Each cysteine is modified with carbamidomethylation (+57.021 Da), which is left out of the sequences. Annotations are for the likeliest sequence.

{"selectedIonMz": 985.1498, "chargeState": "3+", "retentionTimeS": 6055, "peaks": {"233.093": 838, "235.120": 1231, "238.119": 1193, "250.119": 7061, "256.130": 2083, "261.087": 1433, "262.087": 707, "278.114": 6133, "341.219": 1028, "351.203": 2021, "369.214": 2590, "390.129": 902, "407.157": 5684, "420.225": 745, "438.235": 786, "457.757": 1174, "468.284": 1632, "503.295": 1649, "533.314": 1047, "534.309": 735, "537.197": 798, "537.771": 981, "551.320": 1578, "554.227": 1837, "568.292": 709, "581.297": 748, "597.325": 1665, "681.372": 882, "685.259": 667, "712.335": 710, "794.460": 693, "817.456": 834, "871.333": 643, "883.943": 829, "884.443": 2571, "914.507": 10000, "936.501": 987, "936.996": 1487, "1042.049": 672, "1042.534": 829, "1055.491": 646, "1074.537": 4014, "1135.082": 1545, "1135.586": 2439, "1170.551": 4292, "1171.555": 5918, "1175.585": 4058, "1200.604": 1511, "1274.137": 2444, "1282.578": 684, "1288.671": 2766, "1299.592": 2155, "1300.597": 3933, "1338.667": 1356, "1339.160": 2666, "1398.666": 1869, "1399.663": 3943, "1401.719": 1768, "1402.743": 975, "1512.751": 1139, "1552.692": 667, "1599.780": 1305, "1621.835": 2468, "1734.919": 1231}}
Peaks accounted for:
mz,ion
503.30,y5
817.46,y8 +SNL
914.51,y9 +P
457.76,y9++
1074.54,y10 +C
537.77,y10++
1175.59,y11 +T
1288.67,y12 +L
1621.84,y15 +GYI
1734.92,y16 +L
936.50,y17++ +H
1042.05,y19++ +NP
1135.08,y20++ +W
1200.60,y21++ +M
1274.14,y22++ +F
1338.67,y23++ +E
278.11,b2 +NY
407.16,b3 +E
554.23,b4 +F
685.26,b5 +M
261.09,b2-NH3
390.13,b3-NH3
537.20,b4-NH3
250.12,a2
235.12,int(PH)
262.09,int(TC)
568.29,int(PHLGY)
681.37,int(PHLGYI)
937.00,y17++ iso1
1135.59,y20++ iso1
1339.16,y23++ iso1
Rank 1: NYEFMWNPHLGYILTCPSNLGTGLR (high)
Modified residues: only the fixed ones | Elemental formula: C134H197N35O37S2 | Matched intensity: 57% | Bond coverage: 14 of 24 | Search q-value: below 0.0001 | Protein match: Creatine kinase B-type (Ckb, Q04447) | Position in protein: 268-292 | Organism: Mus musculus | Stretches of unproven order: N1-Y2, N7-P8, G11-I13, S18-L20, G21-R25

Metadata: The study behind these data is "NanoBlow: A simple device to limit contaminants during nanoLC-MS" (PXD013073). Sample source (organism): Mus musculus. Whole mouse brain lysed in SDC, reduced/alkylated, trypsin digested, HLB-SPE cleanup; Easy-nLC 1000 with 7 cm C18-AQ column, 12 or 120 min gradients, Q Exactive positive mode, top-15 DDA HCD. Recorded for this sample: material: brain tryptic digest; dose: 100 ng peptide injected. Protein digestion was performed with trypsin. Mass spectrometer: Q Exactive. Fragmentation method: HCD.